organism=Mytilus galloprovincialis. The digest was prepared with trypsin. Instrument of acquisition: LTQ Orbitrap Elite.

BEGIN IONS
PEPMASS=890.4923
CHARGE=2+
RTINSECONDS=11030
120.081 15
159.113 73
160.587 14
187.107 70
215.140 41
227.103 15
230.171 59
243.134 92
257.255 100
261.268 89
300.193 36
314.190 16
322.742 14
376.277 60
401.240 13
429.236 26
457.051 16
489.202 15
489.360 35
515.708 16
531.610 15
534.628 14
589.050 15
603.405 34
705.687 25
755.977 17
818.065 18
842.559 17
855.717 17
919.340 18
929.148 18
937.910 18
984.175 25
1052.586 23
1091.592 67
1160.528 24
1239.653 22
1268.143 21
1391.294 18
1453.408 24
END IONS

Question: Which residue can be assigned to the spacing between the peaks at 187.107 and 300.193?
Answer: That is a gap of 113.086, so it matches leucine or isoleucine (L/I) (residue mass 113.084).

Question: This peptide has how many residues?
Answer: Peptide length = 13 residues.

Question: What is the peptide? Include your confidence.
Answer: SVLELFPEFDNLK(tmt)
Assignment confidence: 99%

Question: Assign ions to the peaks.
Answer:
376.277 y1+
489.360 y2+
603.405 y3+
1091.592 y7+
187.107 b2+
300.193 b3+
429.236 b4+
159.113 a2+
401.240 a4+
489.202 internal PEFD
120.081 imm(F)
230.171 cleaved tag

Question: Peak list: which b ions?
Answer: b2, b3 and b4.

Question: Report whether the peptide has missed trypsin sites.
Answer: No, none.

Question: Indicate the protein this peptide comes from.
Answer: Uncharacterized protein (AM593_05255, A0A3L5TSV5), residues 57 to 69.